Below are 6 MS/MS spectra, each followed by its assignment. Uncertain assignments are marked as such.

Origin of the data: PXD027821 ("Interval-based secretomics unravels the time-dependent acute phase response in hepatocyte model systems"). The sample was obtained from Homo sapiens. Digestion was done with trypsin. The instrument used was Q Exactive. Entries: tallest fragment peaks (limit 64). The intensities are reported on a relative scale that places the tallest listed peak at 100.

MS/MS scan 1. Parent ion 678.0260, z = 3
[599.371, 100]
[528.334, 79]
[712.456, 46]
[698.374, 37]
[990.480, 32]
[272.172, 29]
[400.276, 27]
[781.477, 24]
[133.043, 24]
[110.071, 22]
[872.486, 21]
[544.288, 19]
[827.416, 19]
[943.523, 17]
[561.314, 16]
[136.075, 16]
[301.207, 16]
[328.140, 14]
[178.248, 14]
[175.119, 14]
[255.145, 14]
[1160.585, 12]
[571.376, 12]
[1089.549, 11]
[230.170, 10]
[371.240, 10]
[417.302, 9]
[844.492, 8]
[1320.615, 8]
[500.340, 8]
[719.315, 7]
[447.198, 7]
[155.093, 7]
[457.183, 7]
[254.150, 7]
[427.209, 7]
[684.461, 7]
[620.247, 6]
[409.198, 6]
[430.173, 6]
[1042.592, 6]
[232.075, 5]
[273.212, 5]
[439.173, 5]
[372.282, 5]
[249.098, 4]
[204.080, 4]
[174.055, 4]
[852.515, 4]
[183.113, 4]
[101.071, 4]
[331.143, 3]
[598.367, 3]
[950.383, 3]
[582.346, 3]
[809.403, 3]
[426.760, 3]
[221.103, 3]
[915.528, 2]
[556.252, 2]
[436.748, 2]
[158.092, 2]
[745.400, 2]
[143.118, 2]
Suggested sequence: (+229.16)-AVQALC(+57.02)AVYEHW(+3.99)VPR (fairly confident)
Chemical formula: C89[13C]4H143N24[15N]O24S | Source protein: UDP-glucose 6-dehydrogenase (UGDH, O60701) | Organism: Homo sapiens | Observed mass: 2031.056 Da
Interpreted peaks:
[599.371, 100] = b4
[528.334, 79] = b3
[712.456, 46] = b5
[698.374, 37] = y5
[990.480, 32] = y7
[272.172, 29] = y2
[400.276, 27] = b2
[781.477, 24] = none
[133.043, 24] = imm(C(cam))
[110.071, 22] = imm(H)
[872.486, 21] = b6
[544.288, 19] = y4-NH3
[827.416, 19] = y6
[943.523, 17] = b7
[561.314, 16] = y4
[136.075, 16] = imm(Y)
[301.207, 16] = b1
[328.140, 14] = internal-HW(+3.99)
[178.248, 14] = none
[175.119, 14] = y1
[255.145, 14] = y2-NH3
[1160.585, 12] = y9
[571.376, 12] = a4
[1089.549, 11] = y8
[230.170, 10] = cleaved tag
[371.240, 10] = y3
[417.302, 9] = none
[844.492, 8] = a6
[1320.615, 8] = y10
[500.340, 8] = a3
[719.315, 7] = none
[447.198, 7] = none
[155.093, 7] = none
[457.183, 7] = internal-EHW(+3.99)
[254.150, 7] = none
[427.209, 7] = internal-HW(+3.99)V
[684.461, 7] = a5
[620.247, 6] = internal-YEHW(+3.99)
[409.198, 6] = none
[430.173, 6] = internal-YEH
[1042.592, 6] = b8
[232.075, 5] = internal-C(+57.02)A
[273.212, 5] = a1
[439.173, 5] = internal-EHW(+3.99)-H2O
[372.282, 5] = a2
[249.098, 4] = none
[204.080, 4] = internal-C(+57.02)A-CO
[174.055, 4] = none
[852.515, 4] = none
[183.113, 4] = none
[101.071, 4] = imm(Q)
[331.143, 3] = internal-C(+57.02)AV
[598.367, 3] = none
[950.383, 3] = none
[582.346, 3] = b4-NH3
[809.403, 3] = y6-H2O
[426.760, 3] = none
[221.103, 3] = none
[915.528, 2] = a7
[556.252, 2] = internal-EHW(+3.99)V
[436.748, 2] = none
[158.092, 2] = y1-NH3
[745.400, 2] = none
[143.118, 2] = none

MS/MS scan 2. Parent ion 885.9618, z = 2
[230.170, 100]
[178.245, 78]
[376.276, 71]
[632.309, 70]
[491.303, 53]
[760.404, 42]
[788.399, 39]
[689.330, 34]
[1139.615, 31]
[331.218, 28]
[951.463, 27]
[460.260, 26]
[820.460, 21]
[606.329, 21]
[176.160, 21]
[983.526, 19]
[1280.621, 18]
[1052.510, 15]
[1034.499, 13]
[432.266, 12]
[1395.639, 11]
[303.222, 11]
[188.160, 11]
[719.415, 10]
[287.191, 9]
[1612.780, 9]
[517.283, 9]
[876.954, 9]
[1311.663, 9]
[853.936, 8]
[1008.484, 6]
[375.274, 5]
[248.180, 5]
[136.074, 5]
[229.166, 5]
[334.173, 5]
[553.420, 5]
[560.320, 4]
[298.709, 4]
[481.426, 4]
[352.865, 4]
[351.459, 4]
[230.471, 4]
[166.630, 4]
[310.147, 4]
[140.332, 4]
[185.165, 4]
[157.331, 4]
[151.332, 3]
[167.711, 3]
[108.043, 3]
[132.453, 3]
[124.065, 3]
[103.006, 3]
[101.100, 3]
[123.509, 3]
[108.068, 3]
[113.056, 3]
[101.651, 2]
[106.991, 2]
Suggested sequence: (+229.16)-TEGDGVYTLN(+0.98)DK(+229.16) (confident)
Chemical formula: C71[13C]8H125N15[15N]2O28 | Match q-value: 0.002 | Observed mass: 1769.909 Da
Interpreted peaks:
[230.170, 100] = cleaved tag
[178.245, 78] = none
[376.276, 71] = y1
[632.309, 70] = b4
[491.303, 53] = y2
[760.404, 42] = a6
[788.399, 39] = b6
[689.330, 34] = b5
[1139.615, 31] = y8
[331.218, 28] = b1
[951.463, 27] = b7
[460.260, 26] = b2
[820.460, 21] = y5
[606.329, 21] = y3
[176.160, 21] = none
[983.526, 19] = y6
[1280.621, 18] = b10
[1052.510, 15] = b8
[1034.499, 13] = b8-H2O
[432.266, 12] = a2
[1395.639, 11] = b11
[303.222, 11] = a1
[188.160, 11] = none
[719.415, 10] = y4
[287.191, 9] = none
[1612.780, 9] = none
[517.283, 9] = b3
[876.954, 9] = prec-H2O++
[1311.663, 9] = y10
[853.936, 8] = none
[1008.484, 6] = none
[375.274, 5] = none
[248.180, 5] = none
[136.074, 5] = imm(Y)
[229.166, 5] = none
[334.173, 5] = none
[553.420, 5] = none
[560.320, 4] = none
[298.709, 4] = none
[481.426, 4] = none
[352.865, 4] = none
[351.459, 4] = none
[230.471, 4] = none
[166.630, 4] = none
[310.147, 4] = none
[140.332, 4] = none
[185.165, 4] = none
[157.331, 4] = none
[151.332, 3] = none
[167.711, 3] = none
[108.043, 3] = none
[132.453, 3] = none
[124.065, 3] = none
[103.006, 3] = none
[101.100, 3] = none
[123.509, 3] = none
[108.068, 3] = none
[113.056, 3] = none
[101.651, 2] = none
[106.991, 2] = none

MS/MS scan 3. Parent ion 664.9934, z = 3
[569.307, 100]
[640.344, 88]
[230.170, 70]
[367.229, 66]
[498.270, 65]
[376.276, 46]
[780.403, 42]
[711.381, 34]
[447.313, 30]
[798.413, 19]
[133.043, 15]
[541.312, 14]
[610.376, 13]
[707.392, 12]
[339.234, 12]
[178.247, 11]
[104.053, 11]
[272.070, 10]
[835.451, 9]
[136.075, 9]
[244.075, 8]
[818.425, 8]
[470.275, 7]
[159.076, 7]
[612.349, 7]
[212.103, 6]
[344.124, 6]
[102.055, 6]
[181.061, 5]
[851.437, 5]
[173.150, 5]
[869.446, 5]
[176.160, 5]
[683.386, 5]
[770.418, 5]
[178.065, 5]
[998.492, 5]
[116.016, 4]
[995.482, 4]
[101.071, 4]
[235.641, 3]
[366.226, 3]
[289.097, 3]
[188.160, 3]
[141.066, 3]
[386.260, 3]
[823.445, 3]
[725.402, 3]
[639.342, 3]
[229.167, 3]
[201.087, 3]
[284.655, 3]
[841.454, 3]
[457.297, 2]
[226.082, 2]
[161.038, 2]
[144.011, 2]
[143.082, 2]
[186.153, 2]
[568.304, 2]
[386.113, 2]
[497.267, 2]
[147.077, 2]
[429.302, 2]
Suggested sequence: (+229.16)-HMAAASAEC(+57.02)QN(-17.03)YAK(+229.16) (leaning)
Observed mass: 1991.958 Da
Interpreted peaks:
[569.307, 100] = b3
[640.344, 88] = b4
[230.170, 70] = cleaved tag
[367.229, 66] = b1
[498.270, 65] = b2
[376.276, 46] = y1
[780.403, 42] = b6-H2O
[711.381, 34] = b5
[447.313, 30] = y2
[798.413, 19] = b6
[133.043, 15] = imm(C(cam))
[541.312, 14] = a3
[610.376, 13] = y3
[707.392, 12] = y4
[339.234, 12] = a1
[178.247, 11] = none
[104.053, 11] = imm(M)
[272.070, 10] = none
[835.451, 9] = y5
[136.075, 9] = imm(Y)
[244.075, 8] = none
[818.425, 8] = y5-NH3
[470.275, 7] = a2
[159.076, 7] = internal-AS
[612.349, 7] = a4
[212.103, 6] = none
[344.124, 6] = none
[102.055, 6] = imm(E)
[181.061, 5] = none
[851.437, 5] = b7-H2O
[173.150, 5] = none
[869.446, 5] = b7
[176.160, 5] = none
[683.386, 5] = a5
[770.418, 5] = a6
[178.065, 5] = none
[998.492, 5] = b8
[116.016, 4] = none
[995.482, 4] = y6
[101.071, 4] = imm(Q)
[235.641, 3] = none
[366.226, 3] = none
[289.097, 3] = internal-C(+57.02)Q
[188.160, 3] = none
[141.066, 3] = internal-AS-H2O
[386.260, 3] = none
[823.445, 3] = none
[725.402, 3] = none
[639.342, 3] = none
[229.167, 3] = none
[201.087, 3] = internal-AE
[284.655, 3] = none
[841.454, 3] = a7
[457.297, 2] = none
[226.082, 2] = internal-QN(-17.03)
[161.038, 2] = none
[144.011, 2] = none
[143.082, 2] = internal-AA
[186.153, 2] = none
[568.304, 2] = none
[386.113, 2] = internal-C(+57.02)QN(-17.03)
[497.267, 2] = none
[147.077, 2] = none
[429.302, 2] = y2-H2O

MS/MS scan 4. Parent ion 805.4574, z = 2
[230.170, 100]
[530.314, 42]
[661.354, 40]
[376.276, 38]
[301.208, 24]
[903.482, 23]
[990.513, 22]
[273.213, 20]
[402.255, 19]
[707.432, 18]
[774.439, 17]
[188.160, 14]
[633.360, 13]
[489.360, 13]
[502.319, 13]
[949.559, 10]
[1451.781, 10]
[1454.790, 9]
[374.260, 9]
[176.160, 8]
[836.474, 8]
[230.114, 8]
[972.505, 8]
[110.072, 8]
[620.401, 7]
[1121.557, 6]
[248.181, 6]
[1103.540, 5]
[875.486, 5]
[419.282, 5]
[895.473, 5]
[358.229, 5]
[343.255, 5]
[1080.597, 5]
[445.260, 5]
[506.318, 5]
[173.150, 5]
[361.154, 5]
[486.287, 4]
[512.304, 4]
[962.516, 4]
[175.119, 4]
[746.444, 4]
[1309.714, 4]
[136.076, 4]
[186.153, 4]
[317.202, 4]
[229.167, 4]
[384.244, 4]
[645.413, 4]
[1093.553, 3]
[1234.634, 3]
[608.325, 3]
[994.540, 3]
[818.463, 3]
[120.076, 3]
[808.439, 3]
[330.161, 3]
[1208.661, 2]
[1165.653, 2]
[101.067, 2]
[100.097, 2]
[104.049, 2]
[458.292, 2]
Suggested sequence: (+229.16)-ATQMLESMIK(+229.16) (confident)
Chemical formula: C64[13C]8H126N14[15N]2O20S2 | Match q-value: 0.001 | Source protein: Pyruvate kinase PKM (PKM, P14618) | Organism: Homo sapiens | Observed mass: 1608.900 Da | Termini: one end was not made by the enzyme
Interpreted peaks:
[230.170, 100] = cleaved tag
[530.314, 42] = b3
[661.354, 40] = b4
[376.276, 38] = y1
[301.208, 24] = b1
[903.482, 23] = b6
[990.513, 22] = b7
[273.213, 20] = a1
[402.255, 19] = b2
[707.432, 18] = y4
[774.439, 17] = b5
[188.160, 14] = none
[633.360, 13] = a4
[489.360, 13] = y2
[502.319, 13] = a3
[949.559, 10] = y6
[1451.781, 10] = none
[1454.790, 9] = none
[374.260, 9] = a2
[176.160, 8] = none
[836.474, 8] = y5
[230.114, 8] = internal-TQ
[972.505, 8] = b7-H2O
[110.072, 8] = none
[620.401, 7] = y3
[1121.557, 6] = b8
[248.181, 6] = none
[1103.540, 5] = b8-H2O
[875.486, 5] = a6
[419.282, 5] = none
[895.473, 5] = none
[358.229, 5] = none
[343.255, 5] = none
[1080.597, 5] = y7
[445.260, 5] = none
[506.318, 5] = none
[173.150, 5] = none
[361.154, 5] = internal-TQM
[486.287, 4] = none
[512.304, 4] = b3-H2O
[962.516, 4] = a7
[175.119, 4] = none
[746.444, 4] = a5
[1309.714, 4] = y9
[136.076, 4] = none
[186.153, 4] = none
[317.202, 4] = none
[229.167, 4] = none
[384.244, 4] = b2-H2O
[645.413, 4] = none
[1093.553, 3] = a8
[1234.634, 3] = b9
[608.325, 3] = none
[994.540, 3] = none
[818.463, 3] = y5-H2O
[120.076, 3] = none
[808.439, 3] = none
[330.161, 3] = none
[1208.661, 2] = y8
[1165.653, 2] = none
[101.067, 2] = none
[100.097, 2] = none
[104.049, 2] = none
[458.292, 2] = none

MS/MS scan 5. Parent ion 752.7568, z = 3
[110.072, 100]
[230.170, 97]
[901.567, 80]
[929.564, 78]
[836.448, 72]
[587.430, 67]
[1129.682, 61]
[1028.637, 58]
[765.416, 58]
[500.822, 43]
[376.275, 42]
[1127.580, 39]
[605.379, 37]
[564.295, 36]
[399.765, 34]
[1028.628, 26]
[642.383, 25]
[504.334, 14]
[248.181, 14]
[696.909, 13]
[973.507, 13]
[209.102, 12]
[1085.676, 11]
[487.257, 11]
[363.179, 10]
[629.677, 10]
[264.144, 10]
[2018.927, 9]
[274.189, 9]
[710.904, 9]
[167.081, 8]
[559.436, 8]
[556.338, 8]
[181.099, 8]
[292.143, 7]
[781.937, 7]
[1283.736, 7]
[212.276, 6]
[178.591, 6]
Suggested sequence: (+229.16)-K(+229.16)PNMVTPGHAC(+57.02)TQK(+229.16) (confident)
Chemical formula: C89[13C]12H169N24[15N]3O26S2 | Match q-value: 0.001 | Source protein: Fructose-bisphosphate aldolase A (ALDOA, P04075) | Organism: Homo sapiens | Observed mass: 2255.249 Da | Termini: one end was not made by the enzyme
Interpreted peaks:
[110.072, 100] = imm(H)
[230.170, 97] = cleaved tag
[901.567, 80] = a4
[929.564, 78] = b4
[836.448, 72] = y5
[587.430, 67] = b1
[1129.682, 61] = b6
[1028.637, 58] = b5
[765.416, 58] = y4
[500.822, 43] = none
[376.275, 42] = y1
[1127.580, 39] = y8
[605.379, 37] = y3
[564.295, 36] = y8++
[399.765, 34] = b3++
[1028.628, 26] = none
[642.383, 25] = b8++
[504.334, 14] = y2
[248.181, 14] = none
[696.909, 13] = none
[973.507, 13] = y6
[209.102, 12] = internal-HA
[1085.676, 11] = none
[487.257, 11] = y6++
[363.179, 10] = internal-PGHA
[629.677, 10] = none
[264.144, 10] = none
[2018.927, 9] = none
[274.189, 9] = none
[710.904, 9] = b9++
[167.081, 8] = none
[559.436, 8] = a1
[556.338, 8] = b6-H2O++
[181.099, 8] = none
[292.143, 7] = internal-PGH
[781.937, 7] = none
[1283.736, 7] = none
[212.276, 6] = none
[178.591, 6] = none

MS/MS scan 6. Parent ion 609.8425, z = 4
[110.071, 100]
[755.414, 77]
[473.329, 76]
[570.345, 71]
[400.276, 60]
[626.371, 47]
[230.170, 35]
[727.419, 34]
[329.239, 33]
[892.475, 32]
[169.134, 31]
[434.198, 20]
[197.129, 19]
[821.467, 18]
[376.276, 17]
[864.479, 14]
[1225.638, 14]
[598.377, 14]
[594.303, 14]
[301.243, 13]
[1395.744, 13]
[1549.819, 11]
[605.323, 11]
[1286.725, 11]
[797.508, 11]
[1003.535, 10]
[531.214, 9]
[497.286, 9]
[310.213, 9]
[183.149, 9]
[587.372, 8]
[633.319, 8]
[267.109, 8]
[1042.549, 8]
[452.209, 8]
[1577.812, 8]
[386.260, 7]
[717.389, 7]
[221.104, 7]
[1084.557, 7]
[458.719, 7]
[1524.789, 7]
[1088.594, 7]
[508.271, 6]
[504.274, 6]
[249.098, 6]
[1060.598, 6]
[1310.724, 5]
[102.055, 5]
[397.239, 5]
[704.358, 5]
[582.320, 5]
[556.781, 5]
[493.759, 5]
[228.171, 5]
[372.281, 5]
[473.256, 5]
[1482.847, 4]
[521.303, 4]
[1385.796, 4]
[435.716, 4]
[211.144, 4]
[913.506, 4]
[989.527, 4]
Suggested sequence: none found
Observed mass: 2435.341 Da